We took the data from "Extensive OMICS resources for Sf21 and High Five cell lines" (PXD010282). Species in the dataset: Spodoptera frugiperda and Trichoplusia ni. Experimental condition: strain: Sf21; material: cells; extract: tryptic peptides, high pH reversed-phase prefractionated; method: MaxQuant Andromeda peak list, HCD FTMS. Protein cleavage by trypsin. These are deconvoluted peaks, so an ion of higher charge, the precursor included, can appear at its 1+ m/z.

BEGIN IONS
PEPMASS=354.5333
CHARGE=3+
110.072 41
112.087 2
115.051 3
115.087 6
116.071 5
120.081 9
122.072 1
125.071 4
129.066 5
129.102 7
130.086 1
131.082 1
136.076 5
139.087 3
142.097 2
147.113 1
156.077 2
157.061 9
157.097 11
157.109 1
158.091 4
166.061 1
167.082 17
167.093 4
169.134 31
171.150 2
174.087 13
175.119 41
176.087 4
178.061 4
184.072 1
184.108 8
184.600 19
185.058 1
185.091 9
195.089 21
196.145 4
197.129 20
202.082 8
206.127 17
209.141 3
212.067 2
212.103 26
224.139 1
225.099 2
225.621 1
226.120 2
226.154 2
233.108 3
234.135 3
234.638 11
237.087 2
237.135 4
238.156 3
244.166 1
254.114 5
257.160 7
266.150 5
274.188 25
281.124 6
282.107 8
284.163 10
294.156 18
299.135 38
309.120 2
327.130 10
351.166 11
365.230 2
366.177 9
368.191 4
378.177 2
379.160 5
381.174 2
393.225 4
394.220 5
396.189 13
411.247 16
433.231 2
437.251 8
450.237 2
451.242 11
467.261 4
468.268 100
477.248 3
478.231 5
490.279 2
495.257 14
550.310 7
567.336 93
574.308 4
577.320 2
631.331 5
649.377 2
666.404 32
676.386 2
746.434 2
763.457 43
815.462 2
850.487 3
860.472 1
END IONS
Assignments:
175.119,y_1 +R
274.188,y_2 +V
411.247,y_3 +H
206.127,y_3²⁺
468.268,y_4 +G
234.638,y_4²⁺
567.336,y_5 +V
666.404,y_6 +V
763.457,y_7 +P
850.487,y_8 +S
212.103,b_2 +PN
299.135,b_3 +S
396.189,b_4 +P
495.257,b_5 +V
157.109,y_1-H2O
158.091,y_1-NH3
257.160,y_2-NH3
394.220,y_3-NH3
451.242,y_4-NH3
550.310,y_5-NH3
649.377,y_6-NH3
746.434,y_7-NH3
281.124,b_3-H2O
282.107,b_3-NH3
378.177,b_4-H2O
379.160,b_4-NH3
477.248,b_5-H2O
478.231,b_5-NH3
184.108,a_2
368.191,a_4
467.261,a_5
129.102,int. VG-CO
157.097,int. VG
167.082,int. SP-H2O
167.093,int. GH-CO
169.134,int. PV-CO
174.087,int. NS-CO
184.072,int. NS-H2O
185.091,int. SP
195.089,int. GH
197.129,int. PV
202.082,int. NS
209.141,int. HV-CO
237.135,int. HV
266.150,int. SPV-H2O
284.163,int. SPV
294.156,int. VGH
393.225,int. VVGH
490.279,int. PVVGH
110.072,imm H
112.087,imm R-NH3
Assignment: PNSPVVGHVR
Assignment confidence: 99%
Modifications: none
Elemental formula: C46H76N16O13
Calculated mass: 1060.5778 Da
Error: +0.3 ppm
Share of listed intensity explained: 81%
Backbone bonds with an ion: 8 of 9
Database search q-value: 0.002
Measured neutral mass: 1060.578 Da
Order not fixed by the main ion series: P1-N2